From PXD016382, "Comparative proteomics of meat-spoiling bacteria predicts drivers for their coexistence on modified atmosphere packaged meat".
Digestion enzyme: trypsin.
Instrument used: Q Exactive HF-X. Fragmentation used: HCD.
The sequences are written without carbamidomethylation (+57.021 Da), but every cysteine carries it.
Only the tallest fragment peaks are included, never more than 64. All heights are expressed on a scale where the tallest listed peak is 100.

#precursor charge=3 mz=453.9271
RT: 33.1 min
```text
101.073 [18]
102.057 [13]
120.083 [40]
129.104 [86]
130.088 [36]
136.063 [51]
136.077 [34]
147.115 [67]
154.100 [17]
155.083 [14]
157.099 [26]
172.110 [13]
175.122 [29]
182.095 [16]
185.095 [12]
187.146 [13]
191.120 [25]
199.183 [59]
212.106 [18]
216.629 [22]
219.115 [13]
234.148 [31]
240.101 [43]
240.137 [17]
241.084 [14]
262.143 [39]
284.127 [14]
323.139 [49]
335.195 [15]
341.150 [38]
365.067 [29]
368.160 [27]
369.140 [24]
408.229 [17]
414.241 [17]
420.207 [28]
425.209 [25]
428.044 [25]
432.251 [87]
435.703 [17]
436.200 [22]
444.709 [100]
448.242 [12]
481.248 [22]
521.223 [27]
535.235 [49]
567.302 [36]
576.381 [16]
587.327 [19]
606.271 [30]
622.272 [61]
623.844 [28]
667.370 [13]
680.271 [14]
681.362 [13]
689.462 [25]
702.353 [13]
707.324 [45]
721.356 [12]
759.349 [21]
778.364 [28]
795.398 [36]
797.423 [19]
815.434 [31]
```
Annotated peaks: 147.115 y1 | 234.148 y2 | 335.195 y3 | 432.251 y4 | 216.629 y4^2 | 567.302 y10^2 | 623.844 y11^2 | 815.434 b7 | 129.104 y1-18 | 130.088 y1-17 | 414.241 y4-18 | 797.423 b7-18 | 199.183 a2
Peptide: LIDRN(deam)TTIPTSK
Posterior probability: 0.95
Other contenders: none
Precursor error: +13.9 ppm | Bond coverage: 7 of 11 | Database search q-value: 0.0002 | Neutral mass: 1358.759 Da